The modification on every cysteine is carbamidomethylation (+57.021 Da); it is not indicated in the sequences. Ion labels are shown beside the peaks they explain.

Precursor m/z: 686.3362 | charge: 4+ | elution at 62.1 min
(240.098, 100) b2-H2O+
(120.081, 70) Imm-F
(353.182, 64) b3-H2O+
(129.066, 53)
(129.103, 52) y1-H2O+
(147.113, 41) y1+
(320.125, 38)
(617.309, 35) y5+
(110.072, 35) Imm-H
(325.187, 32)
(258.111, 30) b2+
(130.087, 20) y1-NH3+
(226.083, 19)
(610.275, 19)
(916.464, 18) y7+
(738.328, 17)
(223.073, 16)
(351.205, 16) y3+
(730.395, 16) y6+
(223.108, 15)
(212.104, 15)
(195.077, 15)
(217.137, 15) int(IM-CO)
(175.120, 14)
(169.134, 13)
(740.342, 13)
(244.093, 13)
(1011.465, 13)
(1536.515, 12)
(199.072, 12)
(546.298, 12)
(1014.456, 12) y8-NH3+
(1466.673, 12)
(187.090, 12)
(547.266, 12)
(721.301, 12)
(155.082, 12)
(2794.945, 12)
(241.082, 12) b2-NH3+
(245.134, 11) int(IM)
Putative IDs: {"EQIMMLEHTQKVQNDWLHEGFK as its M+1 isotope": "highly likely, 90%"}
Calculated monoisotopic mass: 2740.3101 Da
Share of listed intensity explained: 57%
Bond coverage: 6 of 21

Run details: The specimen is from Homo sapiens. Proteolysis was carried out with trypsin. The fragmentation method was HCD.